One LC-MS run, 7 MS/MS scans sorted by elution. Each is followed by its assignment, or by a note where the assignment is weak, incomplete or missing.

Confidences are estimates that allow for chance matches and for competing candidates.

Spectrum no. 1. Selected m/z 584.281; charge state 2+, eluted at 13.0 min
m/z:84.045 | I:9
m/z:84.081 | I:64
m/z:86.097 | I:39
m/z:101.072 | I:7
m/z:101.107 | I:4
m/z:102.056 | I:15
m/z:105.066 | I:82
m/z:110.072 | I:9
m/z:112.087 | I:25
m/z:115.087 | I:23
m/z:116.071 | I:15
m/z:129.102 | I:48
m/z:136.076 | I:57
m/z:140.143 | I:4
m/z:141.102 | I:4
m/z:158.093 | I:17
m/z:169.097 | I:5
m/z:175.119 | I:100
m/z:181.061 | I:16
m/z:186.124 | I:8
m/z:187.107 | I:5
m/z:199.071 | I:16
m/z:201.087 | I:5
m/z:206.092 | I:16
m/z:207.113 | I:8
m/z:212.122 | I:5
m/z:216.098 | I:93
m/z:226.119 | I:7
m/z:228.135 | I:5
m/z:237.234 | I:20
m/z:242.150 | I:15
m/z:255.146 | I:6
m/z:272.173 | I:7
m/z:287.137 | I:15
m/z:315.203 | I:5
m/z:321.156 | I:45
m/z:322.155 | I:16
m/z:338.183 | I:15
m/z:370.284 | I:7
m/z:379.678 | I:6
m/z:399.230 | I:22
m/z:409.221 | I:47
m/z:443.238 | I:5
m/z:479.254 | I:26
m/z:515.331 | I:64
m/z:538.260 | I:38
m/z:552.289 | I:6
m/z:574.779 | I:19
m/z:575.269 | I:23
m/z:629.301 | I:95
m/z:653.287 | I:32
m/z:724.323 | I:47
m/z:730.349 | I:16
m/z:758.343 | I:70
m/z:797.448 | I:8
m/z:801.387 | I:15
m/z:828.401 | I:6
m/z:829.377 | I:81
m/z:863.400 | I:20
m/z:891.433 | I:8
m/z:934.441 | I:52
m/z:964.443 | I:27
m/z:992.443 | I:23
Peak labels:
m/z 175.119: y1
m/z 338.183: y2
m/z 409.221: y3
m/z 538.260: y4
m/z 653.287: y5
m/z 724.323: y6
m/z 216.098: b2
m/z 287.137: b3
m/z 443.238: b4
m/z 629.301: b6
m/z 758.343: b7
m/z 379.678: b7 2+
m/z 829.377: b8
m/z 992.443: b9
m/z 158.093: y1-NH3
m/z 321.156: y2-NH3
m/z 863.400: y7-NH3
m/z 934.441: y8-NH3
m/z 199.071: b2-NH3
m/z 730.349: a7
m/z 801.387: a8
m/z 964.443: a9
m/z 574.779: prec-H2O 2+
m/z 575.269: prec-NH3 2+
m/z 201.087: int. EA
m/z 84.045: imm E-H2O
m/z 101.072: imm Q
m/z 102.056: imm E
m/z 112.087: imm R-NH3
m/z 136.076: imm Y
Proposed peptides:
- SQARADEAYR picked at isotope +1 - confident, 99%
Chemical formula: C47H75N17O18
Order taken from the database: S1-Q2

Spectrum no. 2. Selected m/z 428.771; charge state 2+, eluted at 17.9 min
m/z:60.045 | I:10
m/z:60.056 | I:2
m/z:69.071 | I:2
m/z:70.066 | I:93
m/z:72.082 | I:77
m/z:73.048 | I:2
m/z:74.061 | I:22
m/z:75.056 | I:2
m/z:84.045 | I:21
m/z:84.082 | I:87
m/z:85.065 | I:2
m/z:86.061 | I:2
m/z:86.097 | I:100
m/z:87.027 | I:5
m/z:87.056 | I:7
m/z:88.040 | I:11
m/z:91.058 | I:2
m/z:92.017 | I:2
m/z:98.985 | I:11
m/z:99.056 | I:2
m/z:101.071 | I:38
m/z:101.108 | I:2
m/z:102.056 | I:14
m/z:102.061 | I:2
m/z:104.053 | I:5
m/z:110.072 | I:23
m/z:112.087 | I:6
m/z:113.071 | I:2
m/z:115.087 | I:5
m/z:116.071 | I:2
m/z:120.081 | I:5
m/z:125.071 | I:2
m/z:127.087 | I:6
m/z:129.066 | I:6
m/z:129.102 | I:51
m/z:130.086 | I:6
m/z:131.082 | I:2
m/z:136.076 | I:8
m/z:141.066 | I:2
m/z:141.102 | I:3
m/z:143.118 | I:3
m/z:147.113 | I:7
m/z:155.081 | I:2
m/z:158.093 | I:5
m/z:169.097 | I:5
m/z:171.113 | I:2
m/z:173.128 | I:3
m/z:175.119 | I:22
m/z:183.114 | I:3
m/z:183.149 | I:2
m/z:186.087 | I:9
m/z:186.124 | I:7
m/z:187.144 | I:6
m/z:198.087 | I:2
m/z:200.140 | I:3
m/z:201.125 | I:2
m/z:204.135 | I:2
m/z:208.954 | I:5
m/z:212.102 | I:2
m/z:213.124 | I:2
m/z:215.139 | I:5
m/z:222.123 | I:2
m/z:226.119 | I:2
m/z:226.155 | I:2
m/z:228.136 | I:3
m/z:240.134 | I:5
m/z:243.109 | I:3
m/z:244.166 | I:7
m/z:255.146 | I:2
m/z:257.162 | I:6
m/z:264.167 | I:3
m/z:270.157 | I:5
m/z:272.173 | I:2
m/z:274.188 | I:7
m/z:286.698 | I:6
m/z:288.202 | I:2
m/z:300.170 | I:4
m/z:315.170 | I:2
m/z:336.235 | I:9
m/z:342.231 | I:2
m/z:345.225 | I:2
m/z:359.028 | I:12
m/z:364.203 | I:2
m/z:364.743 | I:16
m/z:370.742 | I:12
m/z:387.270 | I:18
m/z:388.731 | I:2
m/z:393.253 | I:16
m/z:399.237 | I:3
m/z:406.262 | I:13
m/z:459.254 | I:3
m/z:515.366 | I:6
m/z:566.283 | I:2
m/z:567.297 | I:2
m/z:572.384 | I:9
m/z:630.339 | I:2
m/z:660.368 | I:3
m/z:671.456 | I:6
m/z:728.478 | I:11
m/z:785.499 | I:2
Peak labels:
m/z 175.119: y1
m/z 274.188: y2
m/z 387.270: y3
m/z 572.384: y4
m/z 286.698: y4 2+
m/z 671.456: y5
m/z 336.235: y5 2+
m/z 728.478: y6
m/z 364.743: y6 2+
m/z 785.499: y7
m/z 393.253: y7 2+
m/z 129.066: b2
m/z 186.087: b3
m/z 257.162: y2-NH3
m/z 101.071: a2
m/z 158.093: a3
m/z 399.237: int. GGVK(cam)
m/z 72.082: imm V
m/z 86.097: imm L/I
m/z 112.087: imm R-NH3
Proposed peptides:
- AGGVK(cam)LVR - probable, 90%
Chemical formula: C37H69N13O10
Order taken from the database: none

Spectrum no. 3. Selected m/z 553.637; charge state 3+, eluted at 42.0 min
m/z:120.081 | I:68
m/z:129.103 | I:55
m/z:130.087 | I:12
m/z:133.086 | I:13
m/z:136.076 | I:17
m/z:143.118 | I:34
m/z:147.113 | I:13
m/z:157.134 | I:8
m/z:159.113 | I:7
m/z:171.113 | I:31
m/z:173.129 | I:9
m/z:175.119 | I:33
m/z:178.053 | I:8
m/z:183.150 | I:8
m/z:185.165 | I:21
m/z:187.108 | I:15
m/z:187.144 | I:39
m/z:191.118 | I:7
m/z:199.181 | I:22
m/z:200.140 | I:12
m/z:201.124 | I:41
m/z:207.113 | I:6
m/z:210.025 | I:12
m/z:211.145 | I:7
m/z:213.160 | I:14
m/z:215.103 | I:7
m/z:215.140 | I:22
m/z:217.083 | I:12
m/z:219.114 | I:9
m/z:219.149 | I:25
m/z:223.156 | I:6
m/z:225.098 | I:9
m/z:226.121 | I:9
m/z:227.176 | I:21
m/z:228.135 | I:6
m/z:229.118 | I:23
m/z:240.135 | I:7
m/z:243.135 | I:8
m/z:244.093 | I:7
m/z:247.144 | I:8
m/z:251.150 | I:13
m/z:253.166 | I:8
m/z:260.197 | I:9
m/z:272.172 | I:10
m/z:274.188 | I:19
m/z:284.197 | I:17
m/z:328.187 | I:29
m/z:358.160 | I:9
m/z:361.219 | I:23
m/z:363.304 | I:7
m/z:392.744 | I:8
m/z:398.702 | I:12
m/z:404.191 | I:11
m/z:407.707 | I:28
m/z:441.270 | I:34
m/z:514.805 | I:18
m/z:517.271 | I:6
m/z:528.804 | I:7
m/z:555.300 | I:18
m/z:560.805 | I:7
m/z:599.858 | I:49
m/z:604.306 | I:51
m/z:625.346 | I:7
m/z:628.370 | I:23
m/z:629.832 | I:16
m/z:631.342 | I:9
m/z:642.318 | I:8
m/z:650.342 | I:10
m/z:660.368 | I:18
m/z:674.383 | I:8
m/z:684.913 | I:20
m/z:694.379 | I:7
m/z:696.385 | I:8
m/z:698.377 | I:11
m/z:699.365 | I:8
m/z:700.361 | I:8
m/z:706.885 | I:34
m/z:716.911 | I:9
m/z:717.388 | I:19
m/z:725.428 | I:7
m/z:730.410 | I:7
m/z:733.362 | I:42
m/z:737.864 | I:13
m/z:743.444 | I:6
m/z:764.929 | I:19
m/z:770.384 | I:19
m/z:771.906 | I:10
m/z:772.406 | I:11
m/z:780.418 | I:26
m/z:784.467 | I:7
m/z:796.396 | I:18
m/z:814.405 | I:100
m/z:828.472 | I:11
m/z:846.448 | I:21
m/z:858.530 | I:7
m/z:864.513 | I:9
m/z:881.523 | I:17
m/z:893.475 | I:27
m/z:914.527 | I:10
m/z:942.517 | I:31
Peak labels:
m/z 175.119: y1
m/z 404.191: y3
m/z 517.271: y4
m/z 604.306: y5
m/z 717.388: y6
m/z 650.342: y12 2+
m/z 706.885: y13 2+
m/z 780.418: y14 2+
m/z 247.144: b2
m/z 828.472: b8
m/z 942.517: b9
m/z 700.361: y6-NH3
m/z 814.405: y7-NH3
m/z 407.707: y7-NH3 2+
m/z 698.377: y13-NH3 2+
m/z 771.906: y14-NH3 2+
m/z 219.149: a2
m/z 914.527: a9
m/z 120.081: imm F
m/z 772.406: y14-NH3 2+ isotope
Proposed peptides:
- VFLRPGTGNISINN(deam)R - probable, 85%
- VFLRPGTGNISIN(deam)NR - unlikely, 10%
The doubt is over which residue is modified.
Chemical formula: C72H119N23O22
Order taken from the database: R4-G8, N13-N14

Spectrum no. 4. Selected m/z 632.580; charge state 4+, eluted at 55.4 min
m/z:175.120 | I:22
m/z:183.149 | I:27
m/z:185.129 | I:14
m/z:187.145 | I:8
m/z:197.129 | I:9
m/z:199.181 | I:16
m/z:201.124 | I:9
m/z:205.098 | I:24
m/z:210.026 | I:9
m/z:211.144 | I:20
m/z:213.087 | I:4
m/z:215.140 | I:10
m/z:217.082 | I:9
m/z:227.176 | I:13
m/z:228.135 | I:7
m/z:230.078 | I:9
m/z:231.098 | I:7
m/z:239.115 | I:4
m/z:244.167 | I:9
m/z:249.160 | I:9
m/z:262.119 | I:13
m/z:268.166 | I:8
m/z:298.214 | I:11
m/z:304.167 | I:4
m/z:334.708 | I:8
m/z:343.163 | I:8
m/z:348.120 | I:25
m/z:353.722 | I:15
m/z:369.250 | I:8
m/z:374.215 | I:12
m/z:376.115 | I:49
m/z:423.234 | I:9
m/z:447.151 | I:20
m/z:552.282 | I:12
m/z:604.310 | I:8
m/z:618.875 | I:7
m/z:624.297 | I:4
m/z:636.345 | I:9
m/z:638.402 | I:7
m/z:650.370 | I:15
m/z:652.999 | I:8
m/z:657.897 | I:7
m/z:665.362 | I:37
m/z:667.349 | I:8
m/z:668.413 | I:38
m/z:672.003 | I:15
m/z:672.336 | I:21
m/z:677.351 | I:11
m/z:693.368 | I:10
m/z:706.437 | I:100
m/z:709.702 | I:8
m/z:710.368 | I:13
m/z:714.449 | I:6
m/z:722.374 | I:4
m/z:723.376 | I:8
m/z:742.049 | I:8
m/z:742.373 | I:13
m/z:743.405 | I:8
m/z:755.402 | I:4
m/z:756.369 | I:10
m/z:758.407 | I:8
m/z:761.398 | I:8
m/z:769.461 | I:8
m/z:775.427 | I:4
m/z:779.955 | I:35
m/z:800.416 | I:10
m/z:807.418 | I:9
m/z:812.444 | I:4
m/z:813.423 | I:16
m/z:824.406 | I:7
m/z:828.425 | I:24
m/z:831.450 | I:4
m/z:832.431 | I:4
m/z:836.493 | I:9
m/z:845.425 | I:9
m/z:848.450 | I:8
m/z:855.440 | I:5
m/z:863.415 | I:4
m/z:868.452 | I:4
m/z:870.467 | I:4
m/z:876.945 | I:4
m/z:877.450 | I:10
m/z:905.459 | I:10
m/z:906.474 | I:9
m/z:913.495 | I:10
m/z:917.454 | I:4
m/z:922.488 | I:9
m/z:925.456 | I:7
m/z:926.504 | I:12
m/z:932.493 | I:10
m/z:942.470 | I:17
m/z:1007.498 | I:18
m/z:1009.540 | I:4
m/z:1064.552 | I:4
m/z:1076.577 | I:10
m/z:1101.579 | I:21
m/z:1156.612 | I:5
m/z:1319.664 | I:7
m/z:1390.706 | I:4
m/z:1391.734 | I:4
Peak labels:
m/z 175.120: y1
m/z 636.345: y5
m/z 1009.540: y8
m/z 1156.612: y9
m/z 1319.664: y10
m/z 1390.706: y11
m/z 848.450: y14 2+
m/z 876.945: y15 2+
m/z 905.459: y16 2+
m/z 652.999: y17 3+
m/z 1007.498: y18 2+
m/z 672.003: y18 3+
m/z 709.702: y19 3+
m/z 742.049: y20 3+
m/z 205.098: b2
m/z 304.167: b3
m/z 775.427: b8
m/z 832.431: b9
m/z 742.373: b21 3+
m/z 722.374: y12-H2O 2+
m/z 677.351: b14-H2O 2+
m/z 672.336: y18 3+ isotope
Proposed peptides:
- FGVPLGFGGPHAAYFSTK(cam)DAFKR - unlikely, 35%
- FGVPLGFGGPHAAYFSTKDAFK(cam)R - unlikely, 35%
- FGVPLGFGGPHAAYFSTKD(cam)AFKR - unlikely, 5%
The doubt is over which residue is modified.

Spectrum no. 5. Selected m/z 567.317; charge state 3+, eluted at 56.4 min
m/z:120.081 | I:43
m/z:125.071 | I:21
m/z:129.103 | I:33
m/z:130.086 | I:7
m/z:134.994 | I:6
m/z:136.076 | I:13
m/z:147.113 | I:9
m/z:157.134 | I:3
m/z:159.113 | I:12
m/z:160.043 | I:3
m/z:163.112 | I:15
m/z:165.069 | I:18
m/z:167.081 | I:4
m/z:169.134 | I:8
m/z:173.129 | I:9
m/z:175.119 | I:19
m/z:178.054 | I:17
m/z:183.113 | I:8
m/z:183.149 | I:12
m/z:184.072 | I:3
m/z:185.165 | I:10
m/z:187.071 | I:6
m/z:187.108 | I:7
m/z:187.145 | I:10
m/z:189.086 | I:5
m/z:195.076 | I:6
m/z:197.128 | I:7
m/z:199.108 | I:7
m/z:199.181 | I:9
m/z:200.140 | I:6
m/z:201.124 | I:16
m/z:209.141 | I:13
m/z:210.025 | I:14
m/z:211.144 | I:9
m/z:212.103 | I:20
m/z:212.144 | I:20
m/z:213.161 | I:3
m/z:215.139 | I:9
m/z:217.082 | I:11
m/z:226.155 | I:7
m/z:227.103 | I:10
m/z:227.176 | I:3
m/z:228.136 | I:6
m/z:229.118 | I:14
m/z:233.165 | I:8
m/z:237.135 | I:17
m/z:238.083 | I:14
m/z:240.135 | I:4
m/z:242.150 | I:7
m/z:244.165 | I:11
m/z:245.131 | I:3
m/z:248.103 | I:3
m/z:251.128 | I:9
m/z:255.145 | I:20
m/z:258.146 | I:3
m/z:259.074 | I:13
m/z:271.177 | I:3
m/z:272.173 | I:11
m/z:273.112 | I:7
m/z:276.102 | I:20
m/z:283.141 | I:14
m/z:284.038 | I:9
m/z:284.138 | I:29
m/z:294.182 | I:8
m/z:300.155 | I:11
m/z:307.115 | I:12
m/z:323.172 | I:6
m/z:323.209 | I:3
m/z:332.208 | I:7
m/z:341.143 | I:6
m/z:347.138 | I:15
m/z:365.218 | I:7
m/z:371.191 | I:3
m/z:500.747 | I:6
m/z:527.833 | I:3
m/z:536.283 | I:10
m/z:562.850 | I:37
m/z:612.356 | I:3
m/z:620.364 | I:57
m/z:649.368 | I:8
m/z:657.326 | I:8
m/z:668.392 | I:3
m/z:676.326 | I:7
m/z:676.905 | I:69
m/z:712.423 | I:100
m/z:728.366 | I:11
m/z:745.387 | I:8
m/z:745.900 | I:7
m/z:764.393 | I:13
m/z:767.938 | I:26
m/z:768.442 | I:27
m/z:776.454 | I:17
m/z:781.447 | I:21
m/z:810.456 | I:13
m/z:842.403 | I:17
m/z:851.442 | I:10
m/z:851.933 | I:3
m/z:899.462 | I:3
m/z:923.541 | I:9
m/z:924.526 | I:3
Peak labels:
m/z 175.119: y1
m/z 272.173: y2
m/z 562.850: y10 2+
m/z 620.364: y11 2+
m/z 676.905: y12 2+
m/z 712.423: y13 2+
m/z 776.454: y14 2+
m/z 276.102: b2
m/z 347.138: b3
m/z 255.145: y2-NH3
m/z 810.456: y7-NH3
m/z 923.541: y8-NH3
m/z 668.392: y12-NH3 2+
m/z 767.938: y14-NH3 2+
m/z 212.103: b2-CH4SO
m/z 259.074: b2-NH3
m/z 283.141: b3-CH4SO
m/z 248.103: a2
m/z 300.155: int. ALD
m/z 371.191: int. ALDA
m/z 768.442: y14-NH3 2+ isotope
Proposed peptides:
- M(ox)QALDALLNRVSVPR picked at isotope +1 - confident, 99%
Chemical formula: C72H127N23O22S
Order taken from the database: A6-V13

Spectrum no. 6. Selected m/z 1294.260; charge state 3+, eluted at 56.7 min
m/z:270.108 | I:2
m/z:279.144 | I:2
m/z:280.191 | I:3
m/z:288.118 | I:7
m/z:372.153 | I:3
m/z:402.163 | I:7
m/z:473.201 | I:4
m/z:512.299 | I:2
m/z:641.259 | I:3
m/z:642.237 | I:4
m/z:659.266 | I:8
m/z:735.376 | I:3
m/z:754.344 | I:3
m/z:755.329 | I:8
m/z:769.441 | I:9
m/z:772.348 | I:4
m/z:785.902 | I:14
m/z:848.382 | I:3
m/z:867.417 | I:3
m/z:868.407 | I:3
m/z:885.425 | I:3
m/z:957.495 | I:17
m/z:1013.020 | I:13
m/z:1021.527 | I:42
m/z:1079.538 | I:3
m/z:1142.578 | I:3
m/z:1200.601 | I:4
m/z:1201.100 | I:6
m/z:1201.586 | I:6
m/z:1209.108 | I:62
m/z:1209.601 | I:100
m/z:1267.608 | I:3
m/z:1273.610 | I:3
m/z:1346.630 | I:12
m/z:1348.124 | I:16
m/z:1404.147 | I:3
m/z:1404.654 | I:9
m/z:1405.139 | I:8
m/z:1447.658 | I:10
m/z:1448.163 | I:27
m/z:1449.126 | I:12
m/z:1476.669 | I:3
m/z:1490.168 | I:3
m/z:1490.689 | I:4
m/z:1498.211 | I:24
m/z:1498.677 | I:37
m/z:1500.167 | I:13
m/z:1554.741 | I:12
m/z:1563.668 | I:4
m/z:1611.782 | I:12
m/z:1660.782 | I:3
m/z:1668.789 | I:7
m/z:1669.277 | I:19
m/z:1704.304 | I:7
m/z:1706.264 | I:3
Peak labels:
m/z 769.441: y6
m/z 735.376: y12 2+
m/z 785.902: y13 2+
m/z 957.495: y16 2+
m/z 1021.527: y17 2+
m/z 1209.108: y20 2+
m/z 1346.630: y22 2+
m/z 1404.147: y23 2+
m/z 1447.658: y24 2+
m/z 1554.741: y26 2+
m/z 1668.789: y28 2+
m/z 1704.304: y29 2+
m/z 288.118: b3
m/z 402.163: b4
m/z 473.201: b5
m/z 659.266: b7
m/z 772.348: b8
m/z 885.425: b9
m/z 1013.020: y17-NH3 2+
m/z 1200.601: y20-NH3 2+
m/z 270.108: b3-H2O
m/z 641.259: b7-H2O
m/z 642.237: b7-NH3
m/z 754.344: b8-H2O
m/z 755.329: b8-NH3
m/z 867.417: b9-H2O
m/z 868.407: b9-NH3
m/z 372.153: int. DANA
m/z 1201.100: y20-NH3 2+ isotope
m/z 1209.601: y20 2+ isotope
m/z 1404.654: y23 2+ isotope
m/z 1448.163: y24 2+ isotope
m/z 1669.277: y28 2+ isotope
Proposed peptides:
- TDANAADLLTSDC(cam)DPYDQPFVTGERTQEGFYKVR picked at isotope +1 - probable, 90%
Chemical formula: C167H251N45O60S
Order taken from the database: T1-A3, C13-D14, P15-D17, P19-V21, G23-E28, G29-R34

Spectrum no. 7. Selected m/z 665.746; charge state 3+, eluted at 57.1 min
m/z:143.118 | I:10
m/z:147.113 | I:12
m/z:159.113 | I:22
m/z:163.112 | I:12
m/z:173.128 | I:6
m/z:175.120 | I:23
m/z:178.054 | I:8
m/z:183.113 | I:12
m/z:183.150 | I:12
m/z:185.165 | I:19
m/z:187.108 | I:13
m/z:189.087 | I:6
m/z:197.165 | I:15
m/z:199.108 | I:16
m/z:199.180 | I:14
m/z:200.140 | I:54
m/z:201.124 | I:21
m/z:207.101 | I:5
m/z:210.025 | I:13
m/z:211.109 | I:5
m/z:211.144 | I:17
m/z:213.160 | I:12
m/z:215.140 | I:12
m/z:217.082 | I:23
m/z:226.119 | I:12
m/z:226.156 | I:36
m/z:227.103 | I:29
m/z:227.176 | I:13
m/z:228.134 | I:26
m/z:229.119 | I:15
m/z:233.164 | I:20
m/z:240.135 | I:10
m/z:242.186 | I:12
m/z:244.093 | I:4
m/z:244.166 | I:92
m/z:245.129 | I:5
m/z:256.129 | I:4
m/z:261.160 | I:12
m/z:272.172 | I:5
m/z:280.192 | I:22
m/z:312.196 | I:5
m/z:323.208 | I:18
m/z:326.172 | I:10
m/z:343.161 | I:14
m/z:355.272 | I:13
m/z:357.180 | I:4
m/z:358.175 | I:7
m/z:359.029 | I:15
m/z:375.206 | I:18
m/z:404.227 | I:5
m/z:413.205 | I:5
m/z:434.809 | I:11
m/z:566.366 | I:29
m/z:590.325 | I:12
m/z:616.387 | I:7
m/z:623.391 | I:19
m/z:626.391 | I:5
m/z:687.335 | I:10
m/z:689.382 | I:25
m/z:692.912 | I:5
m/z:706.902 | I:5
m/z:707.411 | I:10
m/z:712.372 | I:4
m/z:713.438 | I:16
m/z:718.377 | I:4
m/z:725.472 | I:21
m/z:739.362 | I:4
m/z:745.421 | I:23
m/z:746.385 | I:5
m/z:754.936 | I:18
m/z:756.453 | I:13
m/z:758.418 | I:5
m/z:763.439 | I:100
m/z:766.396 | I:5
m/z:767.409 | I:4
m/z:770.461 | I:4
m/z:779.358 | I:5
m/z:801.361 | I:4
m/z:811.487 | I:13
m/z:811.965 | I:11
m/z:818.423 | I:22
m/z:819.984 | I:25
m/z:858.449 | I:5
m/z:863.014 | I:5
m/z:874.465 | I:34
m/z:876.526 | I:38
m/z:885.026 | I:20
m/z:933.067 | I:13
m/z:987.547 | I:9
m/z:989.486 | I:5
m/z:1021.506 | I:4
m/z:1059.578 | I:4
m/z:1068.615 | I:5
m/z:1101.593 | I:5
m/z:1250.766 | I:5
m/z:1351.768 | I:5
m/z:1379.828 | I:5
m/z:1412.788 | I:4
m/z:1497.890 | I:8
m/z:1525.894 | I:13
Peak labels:
m/z 175.120: y1
m/z 434.809: y7 2+
m/z 763.439: y13 2+
m/z 819.984: y14 2+
m/z 876.526: y15 2+
m/z 933.067: y16 2+
m/z 242.186: b2
m/z 355.272: b3
Proposed peptides:
- KLIIPTTQDDVRLLIVR picked at isotope +2 - probable, 90%
Chemical formula: C90H161N25O25
Order taken from the database: P5-D10, V11-V16

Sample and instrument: Enzymatic digestion was performed using trypsin. Mass spectrometer: Q Exactive HF. Fragmentation method: HCD.